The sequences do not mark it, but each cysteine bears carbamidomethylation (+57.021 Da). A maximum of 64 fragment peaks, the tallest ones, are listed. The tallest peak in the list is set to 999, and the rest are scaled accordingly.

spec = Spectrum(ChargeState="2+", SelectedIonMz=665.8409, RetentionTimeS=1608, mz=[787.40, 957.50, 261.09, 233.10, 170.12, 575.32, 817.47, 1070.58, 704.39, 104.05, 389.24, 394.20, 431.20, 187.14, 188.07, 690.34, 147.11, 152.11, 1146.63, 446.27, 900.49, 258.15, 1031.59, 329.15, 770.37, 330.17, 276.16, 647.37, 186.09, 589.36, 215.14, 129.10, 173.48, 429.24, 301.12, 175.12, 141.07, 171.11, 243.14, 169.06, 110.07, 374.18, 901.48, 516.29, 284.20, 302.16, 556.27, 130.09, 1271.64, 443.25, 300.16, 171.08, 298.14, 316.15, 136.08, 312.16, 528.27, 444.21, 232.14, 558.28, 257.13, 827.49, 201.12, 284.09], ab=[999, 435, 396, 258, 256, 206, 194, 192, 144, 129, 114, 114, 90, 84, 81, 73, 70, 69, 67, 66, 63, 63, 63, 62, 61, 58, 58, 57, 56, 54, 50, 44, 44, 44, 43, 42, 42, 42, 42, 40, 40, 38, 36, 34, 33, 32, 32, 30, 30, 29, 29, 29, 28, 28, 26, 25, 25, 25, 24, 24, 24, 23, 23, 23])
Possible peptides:
* MEIGLPDEK(hib)GR, 90%
Elemental formula: C56H95N15O20S
Calculated monoisotopic mass: 1329.6599 Da
Cleavages seen: 9 of 10
Protein match: Vesicle-fusing ATPase (Nsf, P46460)
Species: Mus musculus
Fragment annotation: 104.05 (imm M), 171.11 (internal IG), 175.12 (y1), 215.14 (internal EI-CO), 232.14 (y2), 233.10 (a2), 243.14 (internal EI), 261.09 (b2), 284.20 (internal IGL), 300.16 (internal EIG), 374.18 (b3), 394.20 (y6^2), 431.20 (b4), 446.27 (y3), 556.27 (internal PDEK(hib)), 558.28 (y4-NH3), 575.32 (y4), 690.34 (y5), 770.37 (y6-NH3), 787.40 (y6), 900.49 (y7), 957.50 (y8), 1070.58 (y9)

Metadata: Organism: Mus musculus. Protease used: trypsin. Which instrument and fragmentation? Q Exactive Plus and HCD.